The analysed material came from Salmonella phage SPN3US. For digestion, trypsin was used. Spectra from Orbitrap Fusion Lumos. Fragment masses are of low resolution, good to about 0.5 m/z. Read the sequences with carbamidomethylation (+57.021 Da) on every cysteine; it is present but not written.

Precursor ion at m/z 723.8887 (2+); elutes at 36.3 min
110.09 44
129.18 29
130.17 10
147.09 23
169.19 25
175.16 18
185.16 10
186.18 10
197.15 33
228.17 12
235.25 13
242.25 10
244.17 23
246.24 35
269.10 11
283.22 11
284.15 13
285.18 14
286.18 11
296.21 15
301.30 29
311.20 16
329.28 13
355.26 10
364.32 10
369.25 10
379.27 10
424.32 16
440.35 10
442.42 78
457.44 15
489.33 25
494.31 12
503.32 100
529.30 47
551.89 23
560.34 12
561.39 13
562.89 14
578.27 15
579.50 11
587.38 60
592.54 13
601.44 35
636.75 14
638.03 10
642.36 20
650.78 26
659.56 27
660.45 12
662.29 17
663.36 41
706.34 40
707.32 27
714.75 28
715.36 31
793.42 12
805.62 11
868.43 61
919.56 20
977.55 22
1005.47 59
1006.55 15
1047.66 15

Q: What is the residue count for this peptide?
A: It has 12 residues.

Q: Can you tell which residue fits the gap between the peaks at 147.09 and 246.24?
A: Delta = 99.15; match: valine (V) (residue mass 99.07).

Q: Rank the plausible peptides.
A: ERQDLPEHPVVK, firm, 99%

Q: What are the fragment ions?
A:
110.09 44 imm(H)
129.18 29 y1-H2O
130.17 10 unassigned
147.09 23 y1
169.19 25 unassigned
175.16 18 unassigned
185.16 10 unassigned
186.18 10 unassigned
197.15 33 unassigned
228.17 12 y2-H2O
235.25 13 unassigned
242.25 10 unassigned
244.17 23 unassigned
246.24 35 y2
269.10 11 b2-NH3
283.22 11 unassigned
284.15 13 unassigned
285.18 14 unassigned
286.18 11 b2
296.21 15 unassigned
301.30 29 unassigned
311.20 16 unassigned
329.28 13 unassigned
355.26 10 unassigned
364.32 10 unassigned
369.25 10 unassigned
379.27 10 unassigned
424.32 16 y4-H2O
440.35 10 unassigned
442.42 78 y4
457.44 15 unassigned
489.33 25 unassigned
494.31 12 unassigned
503.32 100 b8++
529.30 47 b4
551.89 23 unassigned
560.34 12 unassigned
561.39 13 y5-H2O
562.89 14 unassigned
578.27 15 unassigned
579.50 11 unassigned
587.38 60 unassigned
592.54 13 unassigned
601.44 35 b10++
636.75 14 unassigned
638.03 10 unassigned
642.36 20 b5
650.78 26 unassigned
659.56 27 y11++
660.45 12 unassigned
662.29 17 unassigned
663.36 41 unassigned
706.34 40 unassigned
707.32 27 unassigned
714.75 28 unassigned
715.36 31 unassigned
793.42 12 unassigned
805.62 11 y7
868.43 61 b7
919.56 20 unassigned
977.55 22 a8
1005.47 59 b8
1006.55 15 b8 M+1
1047.66 15 unassigned

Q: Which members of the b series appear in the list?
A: b2, b4, b5, b7, b8 and b10.

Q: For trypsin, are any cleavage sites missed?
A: The sequence shows 1: after R2.